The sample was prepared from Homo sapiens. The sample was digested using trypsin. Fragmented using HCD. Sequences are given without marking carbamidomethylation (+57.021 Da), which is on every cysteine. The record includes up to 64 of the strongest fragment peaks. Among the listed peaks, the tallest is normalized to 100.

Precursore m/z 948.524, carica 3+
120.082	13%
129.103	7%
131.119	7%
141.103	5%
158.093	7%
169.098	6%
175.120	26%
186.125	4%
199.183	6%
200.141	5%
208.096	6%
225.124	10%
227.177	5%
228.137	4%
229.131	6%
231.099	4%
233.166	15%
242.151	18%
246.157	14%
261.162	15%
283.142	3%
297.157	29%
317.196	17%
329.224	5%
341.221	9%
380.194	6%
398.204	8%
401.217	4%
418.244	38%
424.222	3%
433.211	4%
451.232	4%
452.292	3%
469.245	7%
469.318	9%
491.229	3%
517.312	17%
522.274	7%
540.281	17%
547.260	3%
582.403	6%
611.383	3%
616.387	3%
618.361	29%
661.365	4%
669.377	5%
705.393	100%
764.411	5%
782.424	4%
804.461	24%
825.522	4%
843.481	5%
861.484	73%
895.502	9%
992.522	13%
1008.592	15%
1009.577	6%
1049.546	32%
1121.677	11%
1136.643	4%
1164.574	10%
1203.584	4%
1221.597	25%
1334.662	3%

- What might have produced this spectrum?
  LQPAQTAAKNLIIFLGDGMGVSTVTAAR
Match confidence: 99%

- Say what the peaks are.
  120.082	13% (imm F)
129.103	7% (?)
131.119	7% (?)
141.103	5% (internal PA-CO)
158.093	7% (y1-NH3+)
169.098	6% (internal PA)
175.120	26% (y1+)
186.125	4% (?)
199.183	6% (internal LI-CO)
200.141	5% (internal AK)
208.096	6% (?)
225.124	10% (b2-NH3+)
227.177	5% (internal LI)
228.137	4% (internal NL)
229.131	6% (y2-NH3+)
231.099	4% (?)
233.166	15% (internal IF-CO)
242.151	18% (b2+)
246.157	14% (y2+)
261.162	15% (internal IF)
283.142	3% (?)
297.157	29% (internal QPA)
317.196	17% (y3+)
329.224	5% (?)
341.221	9% (internal NLI)
380.194	6% (?)
398.204	8% (internal PAQT)
401.217	4% (y4-NH3+)
418.244	38% (y4+)
424.222	3% (?)
433.211	4% (internal FLGD)
451.232	4% (?)
452.292	3% (?)
469.245	7% (internal PAQTA)
469.318	9% (internal KNLI)
491.229	3% (?)
517.312	17% (y5+)
522.274	7% (?)
540.281	17% (internal PAQTAA)
547.260	3% (?)
582.403	6% (?)
611.383	3% (?)
616.387	3% (?)
618.361	29% (y6+)
661.365	4% (?)
669.377	5% (?)
705.393	100% (y7+)
764.411	5% (?)
782.424	4% (?)
804.461	24% (y8+)
825.522	4% (?)
843.481	5% (y9-H2O+)
861.484	73% (y9+)
895.502	9% (?)
992.522	13% (y10+)
1008.592	15% (?)
1009.577	6% (?)
1049.546	32% (y11+)
1121.677	11% (?)
1136.643	4% (b11+)
1164.574	10% (y12+)
1203.584	4% (y13-H2O+)
1221.597	25% (y13+)
1334.662	3% (?)

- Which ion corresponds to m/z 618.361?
  The signal at m/z 618.361 corresponds to y6+, namely the last 6 residues (TVTAAR), charge 1+.

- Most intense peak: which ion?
  At m/z 705.393 the ion is y7+, which denotes the last 7 residues (STVTAAR), charge 1+.

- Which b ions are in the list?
  b2 and b11.

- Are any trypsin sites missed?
  No cut occurred after K9, so the count is 1.